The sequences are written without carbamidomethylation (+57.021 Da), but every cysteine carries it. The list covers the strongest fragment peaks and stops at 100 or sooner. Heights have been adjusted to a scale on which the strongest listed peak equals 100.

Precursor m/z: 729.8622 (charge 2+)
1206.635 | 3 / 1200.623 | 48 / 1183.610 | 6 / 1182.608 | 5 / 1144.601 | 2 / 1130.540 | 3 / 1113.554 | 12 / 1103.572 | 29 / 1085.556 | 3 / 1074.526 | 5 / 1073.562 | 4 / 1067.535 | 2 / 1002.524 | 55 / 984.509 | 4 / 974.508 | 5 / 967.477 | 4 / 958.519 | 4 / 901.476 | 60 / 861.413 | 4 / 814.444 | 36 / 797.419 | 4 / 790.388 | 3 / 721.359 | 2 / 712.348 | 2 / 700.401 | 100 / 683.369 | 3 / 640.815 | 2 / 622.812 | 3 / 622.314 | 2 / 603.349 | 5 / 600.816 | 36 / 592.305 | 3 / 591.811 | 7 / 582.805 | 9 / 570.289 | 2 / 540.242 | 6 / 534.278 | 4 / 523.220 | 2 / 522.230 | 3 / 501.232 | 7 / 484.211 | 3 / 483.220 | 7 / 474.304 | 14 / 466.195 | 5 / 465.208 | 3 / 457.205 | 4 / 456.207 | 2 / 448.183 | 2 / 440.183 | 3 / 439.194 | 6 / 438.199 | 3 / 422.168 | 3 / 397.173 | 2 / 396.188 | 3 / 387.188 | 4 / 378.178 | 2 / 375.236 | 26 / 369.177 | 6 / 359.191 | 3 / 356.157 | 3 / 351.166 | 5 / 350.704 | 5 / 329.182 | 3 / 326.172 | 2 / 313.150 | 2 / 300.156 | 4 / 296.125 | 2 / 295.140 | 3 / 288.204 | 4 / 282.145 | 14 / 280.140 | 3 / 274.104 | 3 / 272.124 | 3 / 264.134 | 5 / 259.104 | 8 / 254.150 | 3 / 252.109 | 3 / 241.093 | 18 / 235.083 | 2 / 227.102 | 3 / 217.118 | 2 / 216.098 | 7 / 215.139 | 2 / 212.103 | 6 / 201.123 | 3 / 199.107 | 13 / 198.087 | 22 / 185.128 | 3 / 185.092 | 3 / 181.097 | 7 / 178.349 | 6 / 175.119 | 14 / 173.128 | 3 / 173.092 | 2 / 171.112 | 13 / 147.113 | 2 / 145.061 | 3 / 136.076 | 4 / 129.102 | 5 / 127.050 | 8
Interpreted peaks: 175.12: y1; 288.20: y2; 375.24: y3; 474.30: y4; 603.35: y5; 700.40: y6; 350.70: y6(2+); 814.44: y7; 901.48: y8; 1002.52: y9; 1103.57: y10; 1200.62: y11; 600.82: y11(2+); 145.06: b1; 259.10: b2; 356.16: b3; 457.21: b4; 683.37: y6-17; 797.42: y7-17; 984.51: y9-18; 1085.56: y10-18; 1182.61: y11-18; 591.81: y11-18(2+); 592.31: y11-17(2+); 241.09: b2-18; 439.19: b4-18; 440.18: b4-17; 540.24: b5-18; 171.11: int(PT-28); 173.13: int(SI-28); 181.10: int(PT-18); 199.11: int(PT); 201.12: int(SI); 212.10: int(NP); 227.10: int(PE); 282.15: int(PTT-18); 295.14: int(NPT-18); 300.16: int(PTT); 313.15: int(NPT); 326.17: int(PEV); 387.19: int(PTTS); 501.23: int(PTTSN); 1183.61: y11-18 13C
Likeliest peptide: [Carbamyl]-TNPTTSNPEVSIR [85%]
PTMs: carbamylation on the N-terminus
Mass error: -0.8 ppm
Neutral mass: 1457.710 Da
Order not fixed by the main ion series: none

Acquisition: Organism of origin: Arabidopsis thaliana. Experimental condition: material: whole seedlings; time: 11 days old. The digesting enzyme was trypsin. Fragmentation by HCD; spectra measured on Orbitrap Fusion Lumos.